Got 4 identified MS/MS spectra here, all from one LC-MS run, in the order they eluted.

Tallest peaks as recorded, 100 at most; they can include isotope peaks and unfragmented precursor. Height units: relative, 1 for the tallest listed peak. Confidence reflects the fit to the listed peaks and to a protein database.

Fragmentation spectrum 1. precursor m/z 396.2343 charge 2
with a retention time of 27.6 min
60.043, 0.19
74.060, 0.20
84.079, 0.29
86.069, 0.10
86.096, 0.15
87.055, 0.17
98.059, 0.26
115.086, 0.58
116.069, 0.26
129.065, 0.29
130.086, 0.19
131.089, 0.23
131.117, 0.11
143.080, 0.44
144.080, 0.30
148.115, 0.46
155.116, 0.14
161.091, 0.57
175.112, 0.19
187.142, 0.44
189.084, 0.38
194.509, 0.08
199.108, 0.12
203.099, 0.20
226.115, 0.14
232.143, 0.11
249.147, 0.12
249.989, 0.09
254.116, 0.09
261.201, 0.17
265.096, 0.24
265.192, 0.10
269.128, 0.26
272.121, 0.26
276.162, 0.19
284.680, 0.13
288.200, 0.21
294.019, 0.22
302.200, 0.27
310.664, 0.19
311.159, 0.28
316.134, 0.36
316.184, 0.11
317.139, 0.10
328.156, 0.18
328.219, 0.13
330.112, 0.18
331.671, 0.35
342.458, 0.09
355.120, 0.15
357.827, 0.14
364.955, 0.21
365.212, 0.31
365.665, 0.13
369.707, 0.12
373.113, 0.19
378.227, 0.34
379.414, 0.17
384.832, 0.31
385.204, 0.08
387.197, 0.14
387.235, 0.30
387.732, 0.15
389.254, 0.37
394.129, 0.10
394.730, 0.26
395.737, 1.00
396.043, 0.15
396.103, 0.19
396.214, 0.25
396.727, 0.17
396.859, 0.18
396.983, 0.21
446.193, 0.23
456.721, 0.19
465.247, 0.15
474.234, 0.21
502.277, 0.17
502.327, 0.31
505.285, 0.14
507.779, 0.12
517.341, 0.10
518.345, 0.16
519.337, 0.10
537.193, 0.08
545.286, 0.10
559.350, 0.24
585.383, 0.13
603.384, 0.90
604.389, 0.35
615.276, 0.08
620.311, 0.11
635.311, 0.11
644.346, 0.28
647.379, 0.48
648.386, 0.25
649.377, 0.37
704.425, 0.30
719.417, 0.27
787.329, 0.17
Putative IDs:
1) STTLLTR (prob. 0.98)
Assigned peaks: 60.043 -> a1, 74.060 -> T immonium, 86.096 -> L/I immonium, 161.091 -> a2, 189.084 -> b2, 272.121 -> b3-H2O, 276.162 -> y2, 302.200 -> y5++, 316.184 -> internal TTL, 328.219 -> internal TLL, 385.204 -> b4-H2O, 387.235 -> parent-H2O++, 389.254 -> y3, 502.327 -> y4, 585.383 -> y5-H2O, 603.384 -> y5, 604.389 -> y5 isotope, 704.425 -> y6

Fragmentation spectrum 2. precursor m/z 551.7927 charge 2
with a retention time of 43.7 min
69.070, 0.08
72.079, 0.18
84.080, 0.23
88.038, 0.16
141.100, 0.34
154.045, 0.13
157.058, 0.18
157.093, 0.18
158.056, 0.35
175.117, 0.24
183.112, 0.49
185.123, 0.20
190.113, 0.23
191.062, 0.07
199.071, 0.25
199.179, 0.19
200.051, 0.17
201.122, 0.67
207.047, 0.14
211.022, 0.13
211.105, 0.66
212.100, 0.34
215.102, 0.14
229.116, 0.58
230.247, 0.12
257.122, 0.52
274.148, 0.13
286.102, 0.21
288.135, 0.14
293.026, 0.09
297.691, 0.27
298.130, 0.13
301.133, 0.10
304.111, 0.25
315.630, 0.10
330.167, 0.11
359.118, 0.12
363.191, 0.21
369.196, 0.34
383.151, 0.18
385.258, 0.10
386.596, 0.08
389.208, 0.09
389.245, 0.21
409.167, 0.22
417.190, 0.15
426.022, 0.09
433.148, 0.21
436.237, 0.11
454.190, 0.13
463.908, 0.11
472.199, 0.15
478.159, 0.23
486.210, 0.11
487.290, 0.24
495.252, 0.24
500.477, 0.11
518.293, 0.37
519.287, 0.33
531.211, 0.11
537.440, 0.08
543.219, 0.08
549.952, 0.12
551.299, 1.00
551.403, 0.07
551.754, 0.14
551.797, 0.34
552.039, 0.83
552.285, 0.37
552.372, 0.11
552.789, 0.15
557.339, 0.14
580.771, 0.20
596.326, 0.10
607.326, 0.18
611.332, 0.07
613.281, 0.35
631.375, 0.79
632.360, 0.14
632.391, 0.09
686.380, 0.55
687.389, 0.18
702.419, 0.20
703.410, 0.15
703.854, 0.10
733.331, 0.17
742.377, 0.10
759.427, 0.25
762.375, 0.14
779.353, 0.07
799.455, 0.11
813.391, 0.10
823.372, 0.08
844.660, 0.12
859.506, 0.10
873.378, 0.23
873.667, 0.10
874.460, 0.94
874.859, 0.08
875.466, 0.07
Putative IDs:
1) SSEIEATLPR (prob. 0.90)
Assigned peaks: 157.058 -> b2-H2O, 175.117 -> y1, 286.102 -> b3-H2O, 304.111 -> b3, 385.258 -> y3, 417.190 -> b4, 557.339 -> y5, 686.380 -> y6, 687.389 -> y6 isotope, 799.455 -> y7, 813.391 -> b8-H2O

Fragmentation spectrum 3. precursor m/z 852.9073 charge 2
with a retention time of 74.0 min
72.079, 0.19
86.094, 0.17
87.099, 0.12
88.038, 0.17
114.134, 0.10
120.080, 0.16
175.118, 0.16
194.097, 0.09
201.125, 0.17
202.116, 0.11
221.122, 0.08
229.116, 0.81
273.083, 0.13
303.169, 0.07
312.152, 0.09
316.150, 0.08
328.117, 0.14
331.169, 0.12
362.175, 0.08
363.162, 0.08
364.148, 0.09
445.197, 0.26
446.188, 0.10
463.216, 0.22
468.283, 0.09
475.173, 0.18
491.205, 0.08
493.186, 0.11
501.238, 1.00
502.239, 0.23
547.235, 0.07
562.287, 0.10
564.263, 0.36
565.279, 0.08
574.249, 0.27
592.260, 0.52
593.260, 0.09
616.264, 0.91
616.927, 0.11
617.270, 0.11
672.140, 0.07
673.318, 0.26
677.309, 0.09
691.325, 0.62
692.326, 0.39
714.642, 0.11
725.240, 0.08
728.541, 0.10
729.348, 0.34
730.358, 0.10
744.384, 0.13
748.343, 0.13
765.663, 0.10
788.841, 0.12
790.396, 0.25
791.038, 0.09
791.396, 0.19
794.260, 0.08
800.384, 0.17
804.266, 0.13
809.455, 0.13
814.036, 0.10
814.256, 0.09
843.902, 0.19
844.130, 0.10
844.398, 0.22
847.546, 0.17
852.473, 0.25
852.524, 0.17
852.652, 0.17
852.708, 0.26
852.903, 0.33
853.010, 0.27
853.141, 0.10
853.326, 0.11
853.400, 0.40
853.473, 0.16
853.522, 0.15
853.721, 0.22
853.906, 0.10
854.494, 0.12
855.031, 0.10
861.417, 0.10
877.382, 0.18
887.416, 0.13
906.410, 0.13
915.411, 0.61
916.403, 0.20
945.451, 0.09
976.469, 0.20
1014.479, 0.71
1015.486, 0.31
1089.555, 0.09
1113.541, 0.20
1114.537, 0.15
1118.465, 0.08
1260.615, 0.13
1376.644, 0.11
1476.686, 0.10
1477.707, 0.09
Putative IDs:
1) VETDFVVDAIDPNDR (prob. 0.99)
Assigned peaks: 72.079 -> V immonium, 86.094 -> L/I immonium, 88.038 -> D immonium, 120.080 -> F immonium, 175.118 -> y1, 201.125 -> a2, 229.116 -> b2, 312.152 -> b3-H2O, 364.148 -> internal TDF, 463.216 -> internal TDFV, 501.238 -> y4, 502.239 -> y4 isotope, 564.263 -> a5, 574.249 -> b5-H2O, 592.260 -> b5, 593.260 -> b5 isotope, 616.264 -> y5, 617.270 -> y5 isotope, 673.318 -> b6-H2O, 691.325 -> b6, 692.326 -> b6 isotope, 729.348 -> y6, 790.396 -> b7, 791.396 -> b7 isotope, 800.384 -> y7, 843.902 -> parent-H2O++, 844.398 -> parent-H2O++ isotope, 852.903 -> parent++, 887.416 -> b8-H2O, 915.411 -> y8, 1014.479 -> y9, 1015.486 -> y9 isotope, 1113.541 -> y10, 1114.537 -> y10 isotope, 1260.615 -> y11, 1476.686 -> y13

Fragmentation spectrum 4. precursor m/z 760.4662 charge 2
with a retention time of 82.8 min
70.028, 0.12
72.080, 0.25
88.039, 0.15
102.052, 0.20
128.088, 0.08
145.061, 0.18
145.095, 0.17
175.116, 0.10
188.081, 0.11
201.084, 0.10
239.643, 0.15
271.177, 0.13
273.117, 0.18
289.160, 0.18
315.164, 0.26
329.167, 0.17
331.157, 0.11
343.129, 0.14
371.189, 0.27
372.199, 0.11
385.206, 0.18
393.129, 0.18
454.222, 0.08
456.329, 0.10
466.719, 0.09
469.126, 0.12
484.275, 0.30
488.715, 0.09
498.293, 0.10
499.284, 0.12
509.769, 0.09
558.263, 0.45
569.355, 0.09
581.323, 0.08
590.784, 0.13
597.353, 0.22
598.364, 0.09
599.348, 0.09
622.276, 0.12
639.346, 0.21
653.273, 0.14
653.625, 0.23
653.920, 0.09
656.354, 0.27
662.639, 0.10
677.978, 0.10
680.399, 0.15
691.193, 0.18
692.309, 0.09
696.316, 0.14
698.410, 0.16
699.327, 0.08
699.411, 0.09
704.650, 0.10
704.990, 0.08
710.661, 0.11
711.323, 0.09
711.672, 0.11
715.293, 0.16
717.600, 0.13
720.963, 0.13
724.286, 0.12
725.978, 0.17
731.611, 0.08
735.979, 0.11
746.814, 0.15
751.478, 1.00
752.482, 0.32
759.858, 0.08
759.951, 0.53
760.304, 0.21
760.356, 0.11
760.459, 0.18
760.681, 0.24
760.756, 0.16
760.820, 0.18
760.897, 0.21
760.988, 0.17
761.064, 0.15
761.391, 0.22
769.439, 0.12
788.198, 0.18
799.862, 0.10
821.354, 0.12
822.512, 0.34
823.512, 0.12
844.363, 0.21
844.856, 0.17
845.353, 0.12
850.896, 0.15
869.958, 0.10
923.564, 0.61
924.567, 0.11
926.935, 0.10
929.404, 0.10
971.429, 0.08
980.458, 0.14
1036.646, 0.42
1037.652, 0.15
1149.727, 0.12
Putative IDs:
1) VAEAILTAPVPVIAR (prob. 0.90)
Assigned peaks: 72.080 -> V immonium, 175.116 -> y1, 371.189 -> b4, 385.206 -> internal AEAI, 484.275 -> b5, 597.353 -> b6, 680.399 -> b7-H2O, 698.410 -> b7, 699.411 -> b7 isotope, 751.478 -> y7, 752.482 -> y7 isotope, 760.459 -> parent++, 769.439 -> b8, 822.512 -> y8, 823.512 -> y8 isotope, 923.564 -> y9, 924.567 -> y9 isotope, 1036.646 -> y10, 1037.652 -> y10 isotope, 1149.727 -> y11

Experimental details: Sample: Haloferax mediterranei ATCC 33500. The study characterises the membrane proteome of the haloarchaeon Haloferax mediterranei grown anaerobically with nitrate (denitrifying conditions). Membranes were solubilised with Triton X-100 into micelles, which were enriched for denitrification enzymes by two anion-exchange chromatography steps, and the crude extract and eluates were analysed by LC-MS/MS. Sample conditions: strain: R-4 (ATCC 33500); material: membrane fraction (detergent micelles); genotype: wild type; treatment: anaerobic with 50 mM nitrate (denitrifying); time: 6 days anaerobic incubation; medium: 20% salt water with 0.5% yeast extract; extract: Triton X-100 solubilised membrane proteins; method: reversed-phase peptide LC, positive ESI QTOF, Auto MS/MS. Proteins were digested with trypsin. Which fragmentation method? CID.